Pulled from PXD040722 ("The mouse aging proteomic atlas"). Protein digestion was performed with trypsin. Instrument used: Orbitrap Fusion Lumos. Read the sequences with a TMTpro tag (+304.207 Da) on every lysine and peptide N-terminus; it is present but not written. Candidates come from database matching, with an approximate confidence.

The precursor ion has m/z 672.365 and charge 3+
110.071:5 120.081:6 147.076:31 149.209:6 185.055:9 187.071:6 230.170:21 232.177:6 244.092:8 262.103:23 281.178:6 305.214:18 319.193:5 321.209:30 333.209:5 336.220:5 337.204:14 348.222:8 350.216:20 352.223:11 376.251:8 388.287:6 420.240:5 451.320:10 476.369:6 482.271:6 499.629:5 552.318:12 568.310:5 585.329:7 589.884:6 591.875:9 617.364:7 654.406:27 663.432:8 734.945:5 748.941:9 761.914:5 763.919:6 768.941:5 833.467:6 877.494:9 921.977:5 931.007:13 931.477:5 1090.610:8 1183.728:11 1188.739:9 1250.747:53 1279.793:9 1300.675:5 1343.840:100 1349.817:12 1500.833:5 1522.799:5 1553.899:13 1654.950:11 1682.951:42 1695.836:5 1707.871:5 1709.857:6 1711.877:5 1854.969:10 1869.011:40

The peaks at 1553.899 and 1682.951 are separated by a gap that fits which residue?
Difference 129.052, in line with glutamate (E) (residue mass 129.043).

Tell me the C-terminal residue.
Q, that is, glutamine.

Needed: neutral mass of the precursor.
Neutral mass: 2014.073 Da; formula: (m/z − 1.00728) × 3.

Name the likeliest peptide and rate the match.
RKQNDVFGEADQ
Chance of being right: 0.98

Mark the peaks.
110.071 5 unknown
120.081 6 imm(F)
147.076 31 y1
149.209 6 unknown
185.055 9 unknown
187.071 6 unknown
230.170 21 unknown
232.177 6 unknown
244.092 8 y2-H2O
262.103 23 y2
281.178 6 unknown
305.214 18 whole tag
319.193 5 unknown
321.209 30 unknown
333.209 5 unknown
336.220 5 unknown
337.204 14 unknown
348.222 8 unknown
350.216 20 unknown
352.223 11 unknown
376.251 8 unknown
388.287 6 unknown
420.240 5 unknown
451.320 10 unknown
476.369 6 unknown
482.271 6 unknown
499.629 5 unknown
552.318 12 unknown
568.310 5 unknown
585.329 7 unknown
589.884 6 unknown
591.875 9 unknown
617.364 7 b5-NH3²⁺
654.406 27 unknown
663.432 8 unknown
734.945 5 unknown
748.941 9 b7²⁺
761.914 5 unknown
763.919 6 unknown
768.941 5 b8-NH3²⁺
833.467 6 b9-NH3²⁺
877.494 9 b10²⁺
921.977 5 unknown
931.007 13 unknown
931.477 5 unknown
1090.610 8 unknown
1183.728 11 unknown
1188.739 9 unknown
1250.747 53 b5
1279.793 9 unknown
1300.675 5 unknown
1343.840 100 unknown
1349.817 12 b6
1500.833 5 unknown
1522.799 5 unknown
1553.899 13 b8
1654.950 11 a9
1682.951 42 b9
1695.836 5 unknown
1707.871 5 unknown
1709.857 6 unknown
1711.877 5 unknown
1854.969 10 unknown
1869.011 40 b11

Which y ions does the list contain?
y1 and y2.